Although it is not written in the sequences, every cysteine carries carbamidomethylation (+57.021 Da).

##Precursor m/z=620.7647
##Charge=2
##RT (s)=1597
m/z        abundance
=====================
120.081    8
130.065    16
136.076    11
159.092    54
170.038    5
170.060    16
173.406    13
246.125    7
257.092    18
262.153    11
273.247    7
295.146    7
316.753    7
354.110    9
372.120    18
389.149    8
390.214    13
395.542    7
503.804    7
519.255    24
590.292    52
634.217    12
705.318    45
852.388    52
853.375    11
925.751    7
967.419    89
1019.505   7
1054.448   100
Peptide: WSDFDAEQSR
Estimated probability: 0.99
Calculated monoisotopic mass: 1239.5156 Da
Matched intensity: 72%
Backbone bonds with an ion: 8 of 9
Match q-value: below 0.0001
Protein's organism: Ferrimicrobium acidiphilum
Precursor neutral mass: 1239.515 Da
Assigned peaks: y2+ = 262.153 | y3+ = 390.214 | y4+ = 519.255 | y5+ = 590.292 | y6+ = 705.318 | y7+ = 852.388 | y8+ = 967.419 | y9+ = 1054.448 | b3+ = 389.149 | a2+ = 246.125 | imm(F) = 120.081 | imm(W) = 159.092

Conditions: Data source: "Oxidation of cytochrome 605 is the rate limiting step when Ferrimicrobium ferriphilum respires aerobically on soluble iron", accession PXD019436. This one is from Ferrimicrobium acidiphilum DSM 19497. Enzyme used for proteolysis: trypsin. Mass spectrometer: Orbitrap Fusion. Fragmentation method: HCD.